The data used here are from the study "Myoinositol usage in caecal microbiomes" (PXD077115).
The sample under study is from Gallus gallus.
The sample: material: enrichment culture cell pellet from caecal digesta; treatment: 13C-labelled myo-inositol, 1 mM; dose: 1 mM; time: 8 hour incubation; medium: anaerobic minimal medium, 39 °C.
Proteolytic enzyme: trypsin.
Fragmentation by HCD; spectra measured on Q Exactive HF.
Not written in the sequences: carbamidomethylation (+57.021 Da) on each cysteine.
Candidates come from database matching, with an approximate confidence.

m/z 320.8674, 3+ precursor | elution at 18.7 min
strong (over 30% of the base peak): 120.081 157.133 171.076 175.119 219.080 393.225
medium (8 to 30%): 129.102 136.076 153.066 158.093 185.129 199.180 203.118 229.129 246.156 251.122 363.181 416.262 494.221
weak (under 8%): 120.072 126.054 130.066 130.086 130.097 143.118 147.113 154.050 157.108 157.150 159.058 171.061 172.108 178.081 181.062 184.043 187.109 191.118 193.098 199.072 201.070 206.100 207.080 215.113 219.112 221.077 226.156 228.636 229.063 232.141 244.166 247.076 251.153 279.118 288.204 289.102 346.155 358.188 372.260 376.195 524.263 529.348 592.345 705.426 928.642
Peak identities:
| m/z | ion |
|---|---|
| 147.113 | y1 +K |
| 244.166 | y2 +P |
| 372.260 | y3 +K |
| 592.345 | y5 +GY |
| 705.426 | y6 +L |
| 185.129 | b2 +AL |
| 129.102 | y1-H2O |
| 130.086 | y1-NH3 |
| 226.156 | y2-H2O |
| 157.133 | a2 |
| 136.076 | immonium Y |
Call: ALALGYKPK
ID confidence: 90%
Runners-up: n/a
Modified residues: none | Chemical formula: C46H77N11O11 | Calculated monoisotopic mass: 959.5804 Da | Explained intensity: 16% | Bonds covered: 6 of 8 | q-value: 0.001 | Source protein: Trifunctional enzyme subunit beta, mitochondrial (HADHB, A0A8V0YB71) | Species: Gallus gallus | Precursor neutral mass: 959.580 Da | Order not shown by the fragments: A1-L2, G5-Y6